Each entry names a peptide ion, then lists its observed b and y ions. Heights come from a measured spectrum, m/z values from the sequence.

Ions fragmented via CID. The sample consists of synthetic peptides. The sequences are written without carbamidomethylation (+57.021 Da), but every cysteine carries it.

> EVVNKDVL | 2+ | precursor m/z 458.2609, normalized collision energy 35
<peaks>
132.102 ... 14 y1
229.118 ... 9 b2
231.170 ... 7 y2
328.187 ... 6 b3
343.179 ... 1 b6++
344.205 ... 26 y6++
346.197 ... 3 y3
392.714 ... 100 b7++
393.740 ... 9 y7++
474.292 ... 11 y4
570.325 ... 4 b5
588.335 ... 39 y5
685.352 ... 4 b6
687.404 ... 26 y6
784.420 ... 36 b7
</peaks>

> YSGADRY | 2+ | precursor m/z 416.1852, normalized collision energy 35
<peaks>
182.081 ... 3 y1
251.103 ... 42 b2
291.138 ... 1 y5++
308.124 ... 1 b3
325.648 ... 2 b6++
334.654 ... 2 y6++
338.182 ... 3 y2
379.161 ... 4 b4
453.209 ... 10 y3
494.188 ... 1 b5
524.246 ... 6 y4
581.268 ... 100 y5
650.289 ... 5 b6
668.300 ... 22 y6
</peaks>

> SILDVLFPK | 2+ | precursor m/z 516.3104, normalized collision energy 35
<peaks>
201.123 ... 32 b2
244.166 ... 22 y2
252.663 ... 3 y4++
314.207 ... 10 b3
359.710 ... 2 y6++
391.234 ... 57 y3
416.252 ... 25 y7++
429.234 ... 16 b4
472.794 ... 17 y8++
504.318 ... 23 y4
528.303 ... 4 b5
603.386 ... 17 y5
641.387 ... 25 b6
718.413 ... 25 y6
788.455 ... 47 b7
831.497 ... 100 y7
885.508 ... 6 b8
</peaks>

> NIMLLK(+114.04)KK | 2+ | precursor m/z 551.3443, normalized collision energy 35
<peaks>
228.134 ... 23 b2
275.208 ... 5 y2
315.719 ... 1 y4++
359.175 ... 30 b3
372.261 ... 6 y5++
437.781 ... 72 y6++
472.259 ... 15 b4
478.292 ... 2 b7++
494.323 ... 41 y7++
517.346 ... 31 y3
585.343 ... 5 b5
630.430 ... 41 y4
743.514 ... 52 y5
827.481 ... 8 b6
874.554 ... 100 y6
955.576 ... 5 b7
</peaks>

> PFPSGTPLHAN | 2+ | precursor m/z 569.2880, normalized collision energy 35
<peaks>
204.098 ... 1 y2
245.128 ... 28 b2
341.157 ... 1 y3
429.213 ... 2 b4
447.227 ... 94 y9++
454.241 ... 1 y4
467.743 ... 4 b9++
486.235 ... 1 b5
503.261 ... 6 b10++
520.762 ... 9 y10++
551.294 ... 18 y5
587.282 ... 4 b6
652.341 ... 2 y6
709.363 ... 5 y7
796.395 ... 5 y8
797.419 ... 3 b8
893.448 ... 100 y9
934.478 ... 1 b9
</peaks>

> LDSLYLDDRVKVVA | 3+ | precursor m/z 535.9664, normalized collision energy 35
<peaks>
229.118 ... 11 b2
288.192 ... 2 y3
316.150 ... 3 b3
336.232 ... 1 y6++
393.745 ... 26 y7++
416.287 ... 2 y4
429.234 ... 3 b4
451.259 ... 6 y8++
507.801 ... 14 y9++
515.355 ... 5 y5
546.272 ... 1 b9++
589.332 ... 44 y10++
592.298 ... 2 b5
595.806 ... 3 b10++
645.874 ... 10 y11++
671.456 ... 2 y6
689.390 ... 100 y12++
705.382 ... 1 b6
709.388 ... 7 b12++
746.904 ... 28 y13++
758.922 ... 12 b13++
820.409 ... 2 b7
</peaks>